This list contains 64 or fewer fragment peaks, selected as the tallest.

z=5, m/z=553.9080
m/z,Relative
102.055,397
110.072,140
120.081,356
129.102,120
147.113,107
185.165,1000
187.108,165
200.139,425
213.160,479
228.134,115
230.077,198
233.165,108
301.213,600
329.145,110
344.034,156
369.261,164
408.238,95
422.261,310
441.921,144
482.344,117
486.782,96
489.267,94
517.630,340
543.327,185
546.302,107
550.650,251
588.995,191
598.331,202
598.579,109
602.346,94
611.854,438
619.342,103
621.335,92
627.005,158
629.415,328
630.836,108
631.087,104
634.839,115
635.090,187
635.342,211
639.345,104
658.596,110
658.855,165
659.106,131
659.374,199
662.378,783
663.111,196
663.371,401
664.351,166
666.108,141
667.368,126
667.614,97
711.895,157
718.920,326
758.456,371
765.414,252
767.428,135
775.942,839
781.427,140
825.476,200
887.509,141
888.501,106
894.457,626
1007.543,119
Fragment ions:
147.113	y1
422.261	y7²⁺
486.782	y8²⁺
543.327	y9²⁺
611.854	y10²⁺
408.238	y10³⁺
662.378	y11²⁺
441.921	y11³⁺
718.920	y12²⁺
775.942	y13²⁺
517.630	y13³⁺
825.476	y14²⁺
550.650	y14³⁺
588.995	y15³⁺
627.005	y16³⁺
213.160	b2
369.261	b3
482.344	b4
629.415	b5
758.456	b6
129.102	y1-H2O
200.139	y3-NH3²⁺
767.428	y13-NH3²⁺
233.165	b4-NH3²⁺
185.165	a2
228.134	int. NL
230.077	int. ND
329.145	int. NDV
546.302	int. RLFE
102.055	imm. E
110.072	imm. H
120.081	imm. F
Suggested sequence: VLRLFEENDVNLTHIESRPSRLK, almost certain
Theoretical neutral mass: 2764.4984 Da
Protein's organism: Homo sapiens
Neutral mass: 2764.504 Da
Order taken from the database: V1-L2, S17-L22

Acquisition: The biological material was derived from Homo sapiens. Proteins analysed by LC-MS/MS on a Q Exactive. Sample conditions: method: Q Exactive, LC-MS/MS. Proteins were cut into peptides with trypsin. Frag. method: HCD.